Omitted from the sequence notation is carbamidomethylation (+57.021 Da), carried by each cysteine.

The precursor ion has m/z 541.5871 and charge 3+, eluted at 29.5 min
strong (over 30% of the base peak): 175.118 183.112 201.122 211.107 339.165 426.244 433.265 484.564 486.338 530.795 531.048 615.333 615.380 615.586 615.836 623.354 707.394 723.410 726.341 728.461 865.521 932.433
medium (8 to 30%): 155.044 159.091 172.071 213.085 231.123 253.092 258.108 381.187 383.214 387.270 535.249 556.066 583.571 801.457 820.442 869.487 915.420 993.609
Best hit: GNPDGIHWSFEAHR
Certainty: 90%
Modifications: none
Molecular formula: C72H99N23O21
Calculated mass: 1621.7386 Da
Matched intensity: 18%
Bond coverage: 5 of 13
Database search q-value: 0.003
Protein match: Diglucosylglycerate octanoyltransferase (octT, A0R109)
Location: 217-230
Measured neutral mass: 1621.739 Da
Residues whose order the peaks leave open: G1-N2, P3-I6, W8-E11, A12-H13
Annotation: 175.118 y1; 383.214 y3; 932.433 y7; 535.249 y8 2+; 726.341 y12 2+; 484.564 y12 3+; 172.071 b2; 155.044 b2-NH3; 159.091 imm. W
Another precursor seems to contribute: EVQEVYRAQGVSIHDKHIEVIVR, charge 5, m/z 541.70; its peaks: 387.270 y3; 486.338 y4; 615.380 y5; 728.461 y6; 865.521 y7; 993.609 y8

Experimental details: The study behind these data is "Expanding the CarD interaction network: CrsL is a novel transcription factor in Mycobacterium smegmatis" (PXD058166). Sampled organism(s): Mycolicibacterium smegmatis. Conditions of this sample: material: cells; genotype: CarD-FLAG; treatment: anhydrotetracycline induction; dose: 1 ng/mL anhydrotetracycline; time: stationary phase (24 h); medium: Middlebrook 7H9 with 0.2% glycerol and 0.05% Tween 80; extract: anti-FLAG immunoprecipitation eluate. Digestion was done with trypsin. Data were collected with HCD fragmentation on Orbitrap Fusion Lumos.